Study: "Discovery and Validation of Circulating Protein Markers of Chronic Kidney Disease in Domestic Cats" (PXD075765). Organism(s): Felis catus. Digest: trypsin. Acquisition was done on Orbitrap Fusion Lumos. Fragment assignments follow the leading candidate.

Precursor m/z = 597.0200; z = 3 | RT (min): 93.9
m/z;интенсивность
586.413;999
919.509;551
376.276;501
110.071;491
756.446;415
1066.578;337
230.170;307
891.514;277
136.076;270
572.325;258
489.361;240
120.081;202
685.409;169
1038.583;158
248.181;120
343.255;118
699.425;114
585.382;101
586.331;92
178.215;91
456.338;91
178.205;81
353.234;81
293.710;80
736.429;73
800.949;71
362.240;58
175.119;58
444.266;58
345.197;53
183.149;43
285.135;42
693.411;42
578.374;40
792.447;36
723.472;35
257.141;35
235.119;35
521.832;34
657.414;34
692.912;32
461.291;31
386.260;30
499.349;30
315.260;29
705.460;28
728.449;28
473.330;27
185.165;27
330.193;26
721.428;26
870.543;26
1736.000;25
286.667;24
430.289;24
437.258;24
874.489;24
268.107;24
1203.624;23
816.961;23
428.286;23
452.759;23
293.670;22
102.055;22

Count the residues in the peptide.
It contains 11 residues.

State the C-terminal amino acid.
K (lysine).

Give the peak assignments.
102.06 immonium E, 110.07 immonium H, 120.08 immonium F, 136.08 immonium Y, 230.17 cleaved tag, 235.12 int(HP), 257.14 int(FH-CO), 285.14 int(FH), 293.71 y3++, 315.26 a1, 343.26 b1, 362.24 y4++, 376.28 y1, 456.34 b2, 489.36 y2, 585.38 b3, 586.41 y3, 699.43 b4, 705.46 y4-H2O, 723.47 y4, 728.45 a5, 756.45 b5, 870.54 y5, 891.51 a6, 919.51 b6, 1038.58 a7, 1066.58 b7

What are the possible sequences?
[TMT6plex]-LIENGYFHPIK[TMT6plex]
Certainty: 99%

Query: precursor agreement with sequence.
The deviation from the calculated m/z of 597.0186 is +2.3 ppm.

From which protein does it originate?
Sushi domain-containing protein (F13B, A0ABI7W620), residues 218 to 228.

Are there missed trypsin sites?
None present.